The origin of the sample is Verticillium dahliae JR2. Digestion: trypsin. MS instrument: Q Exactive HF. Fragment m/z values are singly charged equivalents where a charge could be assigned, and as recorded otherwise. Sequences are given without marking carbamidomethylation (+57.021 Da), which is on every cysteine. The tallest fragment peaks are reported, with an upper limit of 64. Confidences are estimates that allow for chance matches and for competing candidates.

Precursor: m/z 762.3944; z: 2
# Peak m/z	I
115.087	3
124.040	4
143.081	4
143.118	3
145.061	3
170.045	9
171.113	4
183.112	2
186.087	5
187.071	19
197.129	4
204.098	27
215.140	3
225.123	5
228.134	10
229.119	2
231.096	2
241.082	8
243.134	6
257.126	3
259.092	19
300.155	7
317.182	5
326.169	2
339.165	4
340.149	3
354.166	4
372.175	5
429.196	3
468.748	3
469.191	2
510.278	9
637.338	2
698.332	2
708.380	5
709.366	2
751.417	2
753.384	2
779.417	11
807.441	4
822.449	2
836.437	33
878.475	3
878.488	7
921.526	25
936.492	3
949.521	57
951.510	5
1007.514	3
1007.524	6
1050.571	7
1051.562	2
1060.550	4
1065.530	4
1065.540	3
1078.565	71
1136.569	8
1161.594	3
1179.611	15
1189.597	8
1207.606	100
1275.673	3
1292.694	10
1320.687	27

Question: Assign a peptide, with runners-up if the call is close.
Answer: AAGGPRPTAGLEELNA [99%]

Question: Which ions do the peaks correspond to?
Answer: 115.087: a2+ | 143.081: b2+ | 143.118: internal-GL-CO | 171.113: internal-GL | 186.087: y2-H2O+ | 187.071: y2-NH3+ | 204.098: y2+ | 215.140: internal-LE-CO | 225.123: internal-LE-H2O | 228.134: internal-LN | 231.096: internal-EE-CO | 241.082: internal-EE-H2O | 243.134: internal-LE | 257.126: b4+ | 259.092: internal-EE | 300.155: y3-NH3+ | 317.182: y3+ | 354.166: internal-LEE-H2O | 372.175: internal-LEE | 429.196: y4-NH3+ | 510.278: b6+ | 708.380: b8+ | 751.417: a9+ | 753.384: precursor-H2O++ | 779.417: b9+ | 836.437: b10+ | 921.526: a11+ | 949.521: b11+ | 1050.571: a12+ | 1060.550: b12-H2O+ | 1078.565: b12+ | 1179.611: a13+ | 1189.597: b13-H2O+ | 1207.606: b13+ | 1292.694: a14+ | 1320.687: b14+

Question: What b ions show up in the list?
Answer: b2, b4, b6, b8, b9, b10, b11, b12, b13 and b14.

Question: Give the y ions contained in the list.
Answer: y2 and y3.

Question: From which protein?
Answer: CobW/HypB/UreG nucleotide-binding domain-containing protein (BJF96_g7921, A0A2J8DSP8), residues 258 to 273.